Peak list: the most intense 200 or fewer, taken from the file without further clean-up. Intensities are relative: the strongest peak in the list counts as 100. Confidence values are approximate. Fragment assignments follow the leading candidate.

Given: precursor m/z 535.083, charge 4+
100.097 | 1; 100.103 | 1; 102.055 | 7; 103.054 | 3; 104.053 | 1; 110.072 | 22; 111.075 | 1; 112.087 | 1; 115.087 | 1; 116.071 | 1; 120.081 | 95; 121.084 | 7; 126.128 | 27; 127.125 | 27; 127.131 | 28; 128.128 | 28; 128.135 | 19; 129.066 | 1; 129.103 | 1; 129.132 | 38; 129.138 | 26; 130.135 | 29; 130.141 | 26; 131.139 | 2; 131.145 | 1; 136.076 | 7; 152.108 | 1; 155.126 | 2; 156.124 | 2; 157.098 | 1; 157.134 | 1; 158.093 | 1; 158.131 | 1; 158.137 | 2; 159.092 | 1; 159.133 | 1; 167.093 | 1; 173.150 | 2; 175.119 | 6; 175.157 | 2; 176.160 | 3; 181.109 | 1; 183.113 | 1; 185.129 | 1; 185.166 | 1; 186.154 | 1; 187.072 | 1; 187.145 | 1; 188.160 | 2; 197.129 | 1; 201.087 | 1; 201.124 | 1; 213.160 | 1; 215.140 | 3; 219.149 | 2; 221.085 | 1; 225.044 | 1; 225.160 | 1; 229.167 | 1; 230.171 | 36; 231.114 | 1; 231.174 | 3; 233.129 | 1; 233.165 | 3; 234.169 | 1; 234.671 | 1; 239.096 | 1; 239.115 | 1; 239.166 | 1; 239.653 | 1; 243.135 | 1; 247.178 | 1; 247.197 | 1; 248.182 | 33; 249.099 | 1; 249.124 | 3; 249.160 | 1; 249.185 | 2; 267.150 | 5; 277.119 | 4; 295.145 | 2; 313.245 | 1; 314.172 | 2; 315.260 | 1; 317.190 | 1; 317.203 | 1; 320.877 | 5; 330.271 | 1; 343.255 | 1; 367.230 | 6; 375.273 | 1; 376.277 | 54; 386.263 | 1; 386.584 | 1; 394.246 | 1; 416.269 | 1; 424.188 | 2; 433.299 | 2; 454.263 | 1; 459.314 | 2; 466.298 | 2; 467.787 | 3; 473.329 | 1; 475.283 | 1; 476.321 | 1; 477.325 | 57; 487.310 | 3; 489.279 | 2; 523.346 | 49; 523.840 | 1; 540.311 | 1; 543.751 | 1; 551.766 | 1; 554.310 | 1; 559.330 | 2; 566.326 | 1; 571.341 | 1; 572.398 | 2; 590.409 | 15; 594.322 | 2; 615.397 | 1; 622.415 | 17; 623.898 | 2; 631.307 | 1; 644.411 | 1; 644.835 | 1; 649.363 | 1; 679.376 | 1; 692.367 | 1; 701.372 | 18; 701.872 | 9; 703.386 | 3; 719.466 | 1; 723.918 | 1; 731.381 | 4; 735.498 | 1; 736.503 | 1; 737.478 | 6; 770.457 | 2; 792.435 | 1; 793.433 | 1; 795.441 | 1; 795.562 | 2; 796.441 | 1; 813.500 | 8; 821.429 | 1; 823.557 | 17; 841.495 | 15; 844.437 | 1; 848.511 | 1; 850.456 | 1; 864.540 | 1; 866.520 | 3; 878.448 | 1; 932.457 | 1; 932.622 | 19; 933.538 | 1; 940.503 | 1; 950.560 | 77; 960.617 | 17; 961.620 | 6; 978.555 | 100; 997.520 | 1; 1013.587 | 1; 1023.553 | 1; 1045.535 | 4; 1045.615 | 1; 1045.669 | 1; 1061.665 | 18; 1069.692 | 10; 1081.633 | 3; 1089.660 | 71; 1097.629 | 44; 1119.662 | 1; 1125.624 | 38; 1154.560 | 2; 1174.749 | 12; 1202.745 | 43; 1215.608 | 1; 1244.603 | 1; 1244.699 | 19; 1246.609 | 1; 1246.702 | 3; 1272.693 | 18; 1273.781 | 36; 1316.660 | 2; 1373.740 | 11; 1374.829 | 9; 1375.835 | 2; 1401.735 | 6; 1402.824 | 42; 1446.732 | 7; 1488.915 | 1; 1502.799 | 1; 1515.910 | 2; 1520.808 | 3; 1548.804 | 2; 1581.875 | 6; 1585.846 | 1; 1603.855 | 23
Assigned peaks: y1 at 376.277; y2 at 523.346; y3 at 622.415; y4 at 735.498; y5 at 864.540; b1 at 367.230; b2 at 466.298; b3 at 823.557; b4 at 960.617; b4^3+ at 320.877; b5 at 1089.660; b6 at 1202.745; b7 at 1273.781; b8 at 1402.824; b9 at 1515.910; a3 at 795.562; a4 at 932.622; a5 at 1061.665; a6 at 1174.749; a8 at 1374.829; ELA internal at 314.172; E immonium at 102.055; H immonium at 110.072; F immonium at 120.081; tag ion at 230.171; tag reporter at 126.128; tag reporter at 127.125; tag reporter at 127.131; tag reporter at 128.128; tag reporter at 128.135; tag reporter at 129.132; tag reporter at 129.138; tag reporter at 130.135; tag reporter at 130.141; tag reporter at 131.139; tag reporter at 131.145; H immonium isotope at 111.075; F immonium isotope at 121.084; tag ion isotope at 231.174; b4 isotope at 961.620; a8 isotope at 1375.835
Top candidate: (tmt)-HVK(tmt)HELAEIVFK(tmt) [secure]
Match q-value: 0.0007
From protein: Small ribosomal subunit protein uS17m (MRPS17, Q9Y2R5)
Species: Homo sapiens
Observed mass: 2136.303 Da

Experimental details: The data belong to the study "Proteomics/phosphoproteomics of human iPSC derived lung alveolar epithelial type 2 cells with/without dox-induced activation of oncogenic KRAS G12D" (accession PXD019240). Material from Homo sapiens was analysed. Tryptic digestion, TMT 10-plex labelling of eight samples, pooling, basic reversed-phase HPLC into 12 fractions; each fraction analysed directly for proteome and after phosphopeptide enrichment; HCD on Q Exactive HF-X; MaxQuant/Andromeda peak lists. Sample details: strain: iPSC line with NKX2-1 GFP and SFTPC tdTomato reporters; material: iPSC-derived alveolar epithelial type 2 cells; genotype: doxycycline-inducible KRAS G12D in AAVS1; extract: whole proteome; tmt mix: doxycycline vs vehicle. Cleavage enzyme: trypsin. Spectrometer: Q Exactive HF-X. Multiply charged fragments may be listed at their singly charged m/z, since the data were charge-deconvoluted.